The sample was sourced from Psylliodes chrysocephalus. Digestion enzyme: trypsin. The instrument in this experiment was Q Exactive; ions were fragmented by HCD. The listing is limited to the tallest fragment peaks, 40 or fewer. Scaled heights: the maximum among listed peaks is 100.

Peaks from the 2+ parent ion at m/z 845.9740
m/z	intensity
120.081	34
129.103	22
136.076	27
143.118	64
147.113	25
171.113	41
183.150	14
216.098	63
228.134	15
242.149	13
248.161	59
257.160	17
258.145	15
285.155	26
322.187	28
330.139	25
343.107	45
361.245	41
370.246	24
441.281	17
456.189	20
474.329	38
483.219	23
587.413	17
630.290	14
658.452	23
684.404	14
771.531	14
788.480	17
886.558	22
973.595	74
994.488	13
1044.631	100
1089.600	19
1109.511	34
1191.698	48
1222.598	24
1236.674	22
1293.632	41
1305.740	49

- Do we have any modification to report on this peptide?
  No reportable modification.

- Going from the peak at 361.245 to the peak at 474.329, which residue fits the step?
  The interval measures 113.084 and matches leucine or isoleucine (L/I), residue mass 113.084.

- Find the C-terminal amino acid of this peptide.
  Lysine, written K.

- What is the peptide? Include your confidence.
  GISQNFASDIALLITK 99%

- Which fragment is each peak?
  120.081 (Imm-F), 129.103 (y1-H2O), 143.118 (a2), 147.113 (y1), 171.113 (b2), 216.098 (SQ internal), 248.161 (y2), 258.145 (b3), 330.139 (SQN internal), 361.245 (y3), 474.329 (y4), 483.219 (b5-NH3), 587.413 (y5), 630.290 (b6-NH3), 658.452 (y6), 771.531 (y7), 886.558 (y8), 973.595 (y9), 1044.631 (y10), 1191.698 (y11), 1305.740 (y12)

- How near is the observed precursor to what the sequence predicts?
  The theoretical m/z is 845.9723, which gives an error of +2.0 ppm.

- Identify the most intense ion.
  The m/z 1044.631 peak is y10, meaning the last 10 residues (ASDIALLITK), charge 1+.

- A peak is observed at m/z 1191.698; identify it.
  Peak at m/z 1191.698, assigned y11: the last 11 residues (FASDIALLITK), charge 1+.